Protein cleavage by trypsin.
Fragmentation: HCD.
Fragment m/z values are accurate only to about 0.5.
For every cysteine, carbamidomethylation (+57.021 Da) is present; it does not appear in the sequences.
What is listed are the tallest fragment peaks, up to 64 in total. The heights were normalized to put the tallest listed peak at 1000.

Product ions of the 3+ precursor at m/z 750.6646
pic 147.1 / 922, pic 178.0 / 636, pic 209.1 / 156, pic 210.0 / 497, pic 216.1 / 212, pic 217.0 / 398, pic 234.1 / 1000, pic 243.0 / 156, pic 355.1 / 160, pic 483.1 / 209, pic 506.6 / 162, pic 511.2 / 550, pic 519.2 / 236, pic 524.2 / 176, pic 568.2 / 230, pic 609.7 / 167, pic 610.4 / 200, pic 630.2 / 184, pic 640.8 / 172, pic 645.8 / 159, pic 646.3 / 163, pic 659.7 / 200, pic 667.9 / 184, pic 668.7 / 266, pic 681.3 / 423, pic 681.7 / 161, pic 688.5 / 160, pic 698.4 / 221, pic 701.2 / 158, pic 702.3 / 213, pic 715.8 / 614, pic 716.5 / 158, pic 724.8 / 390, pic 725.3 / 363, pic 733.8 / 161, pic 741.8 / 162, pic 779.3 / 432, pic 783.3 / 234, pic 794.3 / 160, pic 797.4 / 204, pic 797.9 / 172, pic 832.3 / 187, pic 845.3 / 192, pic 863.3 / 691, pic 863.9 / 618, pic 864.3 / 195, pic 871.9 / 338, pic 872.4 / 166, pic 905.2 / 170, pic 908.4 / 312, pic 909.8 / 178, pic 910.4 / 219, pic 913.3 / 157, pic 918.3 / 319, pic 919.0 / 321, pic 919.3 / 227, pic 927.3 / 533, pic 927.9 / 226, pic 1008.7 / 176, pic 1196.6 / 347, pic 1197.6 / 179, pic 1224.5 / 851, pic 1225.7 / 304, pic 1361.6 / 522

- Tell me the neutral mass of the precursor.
  Multiplying (m/z − 1.00728) by 3 gives a neutral mass of 2248.972 Da.

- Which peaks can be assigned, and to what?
  147.1 y1, 234.1 y2, 511.2 b5, 779.3 b8, 908.4 b9, 483.1 b10^2, 1224.5 b13, 1361.6 b14, 681.3 b14^2, 724.8 b15^2, 863.3 b17^2, 927.3 b18^2, 216.1 y2-18, 217.0 y2-17, 568.2 b12-18^2, 715.8 b15-18^2, 797.4 b16-18^2

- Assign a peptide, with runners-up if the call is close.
  - RPGAEPGNEGSTAHSYNQYSQ, 99%

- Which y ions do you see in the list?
  y1 and y2.

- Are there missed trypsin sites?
  None were missed.